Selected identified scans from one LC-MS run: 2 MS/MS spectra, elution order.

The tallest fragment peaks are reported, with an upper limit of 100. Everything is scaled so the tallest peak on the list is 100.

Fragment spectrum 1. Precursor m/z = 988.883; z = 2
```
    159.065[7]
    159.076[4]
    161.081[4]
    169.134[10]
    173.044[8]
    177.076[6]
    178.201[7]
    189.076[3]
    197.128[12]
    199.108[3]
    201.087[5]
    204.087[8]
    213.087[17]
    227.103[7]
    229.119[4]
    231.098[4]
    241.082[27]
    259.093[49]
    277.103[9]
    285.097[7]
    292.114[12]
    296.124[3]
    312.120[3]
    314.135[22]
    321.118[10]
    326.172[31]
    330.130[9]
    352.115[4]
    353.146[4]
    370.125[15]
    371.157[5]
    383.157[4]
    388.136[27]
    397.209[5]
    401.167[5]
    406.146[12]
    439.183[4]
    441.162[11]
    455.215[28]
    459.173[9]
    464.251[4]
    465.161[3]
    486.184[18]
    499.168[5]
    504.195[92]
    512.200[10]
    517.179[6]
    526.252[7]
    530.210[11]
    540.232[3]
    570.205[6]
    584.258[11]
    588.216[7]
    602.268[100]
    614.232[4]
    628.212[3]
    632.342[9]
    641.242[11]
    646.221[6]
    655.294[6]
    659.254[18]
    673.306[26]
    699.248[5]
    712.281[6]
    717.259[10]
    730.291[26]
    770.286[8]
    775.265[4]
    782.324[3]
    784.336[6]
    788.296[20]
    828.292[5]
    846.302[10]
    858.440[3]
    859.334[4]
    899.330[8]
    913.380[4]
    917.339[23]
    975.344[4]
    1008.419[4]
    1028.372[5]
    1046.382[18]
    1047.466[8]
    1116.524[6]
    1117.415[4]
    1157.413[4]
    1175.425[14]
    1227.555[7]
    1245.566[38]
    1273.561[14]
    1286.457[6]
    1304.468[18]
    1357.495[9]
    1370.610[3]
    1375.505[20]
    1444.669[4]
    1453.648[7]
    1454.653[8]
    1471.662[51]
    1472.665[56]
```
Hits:
1. EEEAAEEEEEEAPVEEE (prob. 99%)
Monoisotopic mass: 1975.7542 Da
Precursor neutral mass: 1975.751 Da
Order not fixed by the main ion series: P13-V14
What each peak is:
mz,ion
277.103,y2
406.146,y3
602.268,y5
673.306,y6
259.093,b2
388.136,b3
459.173,b4
530.210,b5
659.254,b6
788.296,b7
917.339,b8
1046.382,b9
1175.425,b10
1304.468,b11
1375.505,b12
584.258,y5-H2O
655.294,y6-H2O
784.336,y7-H2O
913.380,y8-H2O
241.082,b2-H2O
370.125,b3-H2O
441.162,b4-H2O
512.200,b5-H2O
641.242,b6-H2O
770.286,b7-H2O
899.330,b8-H2O
1028.372,b9-H2O
1157.413,b10-H2O
1286.457,b11-H2O
1357.495,b12-H2O
231.098,a2
169.134,internal PV-CO
197.128,internal PV
201.087,internal EA
229.119,internal VE
312.120,internal EEA-H2O
326.172,internal PVE
330.130,internal EEA
397.209,internal EAPV
401.167,internal EEAA
455.215,internal PVEE
517.179,internal EEEE

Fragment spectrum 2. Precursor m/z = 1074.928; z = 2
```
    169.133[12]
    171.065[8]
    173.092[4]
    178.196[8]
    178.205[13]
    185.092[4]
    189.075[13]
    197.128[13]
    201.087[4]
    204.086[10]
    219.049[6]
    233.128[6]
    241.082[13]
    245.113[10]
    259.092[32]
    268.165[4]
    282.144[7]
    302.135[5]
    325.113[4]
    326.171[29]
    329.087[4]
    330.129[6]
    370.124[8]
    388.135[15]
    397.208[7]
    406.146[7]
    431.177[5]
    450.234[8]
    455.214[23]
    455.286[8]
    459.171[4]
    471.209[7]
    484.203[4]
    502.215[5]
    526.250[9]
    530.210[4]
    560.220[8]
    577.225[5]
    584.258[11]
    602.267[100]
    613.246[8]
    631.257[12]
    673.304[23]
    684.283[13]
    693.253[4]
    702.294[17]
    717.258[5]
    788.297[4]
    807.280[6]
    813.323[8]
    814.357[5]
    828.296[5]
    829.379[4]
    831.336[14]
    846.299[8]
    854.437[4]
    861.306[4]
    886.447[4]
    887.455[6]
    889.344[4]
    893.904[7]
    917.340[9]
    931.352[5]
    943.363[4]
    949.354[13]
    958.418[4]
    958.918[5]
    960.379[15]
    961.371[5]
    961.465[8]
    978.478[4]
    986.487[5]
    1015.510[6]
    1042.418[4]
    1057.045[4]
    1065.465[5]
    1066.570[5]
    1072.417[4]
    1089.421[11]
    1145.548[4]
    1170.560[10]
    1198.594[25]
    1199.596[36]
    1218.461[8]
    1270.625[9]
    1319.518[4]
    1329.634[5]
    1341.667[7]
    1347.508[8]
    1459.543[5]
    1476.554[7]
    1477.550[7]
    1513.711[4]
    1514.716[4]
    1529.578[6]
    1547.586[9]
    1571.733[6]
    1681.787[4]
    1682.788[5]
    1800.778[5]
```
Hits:
1. TAEEEAAEEEEEEAPVEEE (prob. 99%)
Monoisotopic mass: 2147.8390 Da
Precursor neutral mass: 2147.841 Da
Order not fixed by the main ion series: T1-A2, P15-V16
What each peak is:
mz,ion
406.146,y3
602.267,y5
673.304,y6
173.092,b2
302.135,b3
431.177,b4
560.220,b5
631.257,b6
702.294,b7
831.336,b8
960.379,b9
1089.421,b10
1218.461,b11
1347.508,b12
1476.554,b13
1547.586,b14
259.092,y2-H2O
388.135,y3-H2O
584.258,y5-H2O
1042.418,y9-H2O
613.246,b6-H2O
684.283,b7-H2O
813.323,b8-H2O
1529.578,b14-H2O
1319.518,a12
268.165,internal APV
326.171,internal PVE
330.129,internal AEE
397.208,internal EAPV
455.214,internal PVEE
459.171,internal AEEE
1477.550,b13 iso1
Another precursor seems to contribute: PSYGGDDDAAPSGAGPKIEEVD, 2+, precursor 1073.98. Ions: b2 185.092, b6 577.225, b8 807.280, y8 886.447, b10 949.354, y12 1198.594

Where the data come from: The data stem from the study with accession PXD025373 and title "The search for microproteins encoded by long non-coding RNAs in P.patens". The analysed material came from Physcomitrium patens. Peptidomic mass spectrometry of the moss Physcomitrella patens was used to validate translation of small open reading frames predicted in long non-coding RNAs. Sample conditions: material: gametophore; extract: endogenous peptides. The spectra come from peptides that were not subjected to protease digestion. Which instrument and fragmentation? Q Exactive HF and HCD.